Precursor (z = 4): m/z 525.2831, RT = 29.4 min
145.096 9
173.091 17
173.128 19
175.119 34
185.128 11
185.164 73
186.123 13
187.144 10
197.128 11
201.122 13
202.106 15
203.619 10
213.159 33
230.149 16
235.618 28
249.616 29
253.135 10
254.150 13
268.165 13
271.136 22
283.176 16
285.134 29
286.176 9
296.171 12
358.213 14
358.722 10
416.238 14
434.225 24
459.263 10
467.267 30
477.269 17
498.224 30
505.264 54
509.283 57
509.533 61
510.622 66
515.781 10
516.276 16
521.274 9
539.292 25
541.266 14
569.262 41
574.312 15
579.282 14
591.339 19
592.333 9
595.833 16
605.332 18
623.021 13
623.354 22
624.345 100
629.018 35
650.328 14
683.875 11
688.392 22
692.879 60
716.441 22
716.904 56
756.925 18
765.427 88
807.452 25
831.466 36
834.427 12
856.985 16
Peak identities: 175.119 -> y1 | 591.339 -> y4 | 296.171 -> y4++ | 539.292 -> y9++ | 595.833 -> y10++ | 624.345 -> y11++ | 688.392 -> y12++ | 459.263 -> y12+++ | 716.904 -> y13++ | 765.427 -> y14++ | 510.622 -> y14+++ | 498.224 -> b4 | 249.616 -> b4++ | 569.262 -> b5 | 285.134 -> b5++ | 574.312 -> y4-NH3 | 434.225 -> b4-CH4SO | 505.264 -> b5-CH4SO | 541.266 -> a5 | 509.283 -> precursor-CH4SO++++ | 283.176 -> int. PGK | 509.533 -> precursor-CH4SO++++ 13C
Proposed peptide: GRM(+15.99)HAPGKGLSQSALPYRR
Match probability: 0.98
Calculated mass: 2097.1014 Da
Share of listed intensity explained: 51%
Bond coverage: 9 of 18
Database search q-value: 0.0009
From protein: Small ribosomal subunit protein uS15 (RPS13, P62277)
Protein positions: 2-20
Neutral mass: 2097.103 Da
Order not shown by the fragments: G1-H4, S11-L15, P16-R18

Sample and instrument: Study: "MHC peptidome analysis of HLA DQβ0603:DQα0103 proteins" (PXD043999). organism=Homo sapiens. HLA class II DQB1*06:03:DQA1*01:03 proteins were purified from two EBV-transformed B cell lines and their bound peptides were identified by LC-MS/MS. The question is which HLA class I derived peptides are presented, in a line strongly reactive to a patient serum versus a weakly reactive one. Experimental condition: material: EBV-transformed B cell line, HLA-DQ peptidome. Which protease was used? None; the peptides were measured undigested. Fragmentation: HCD; instrument: Q Exactive.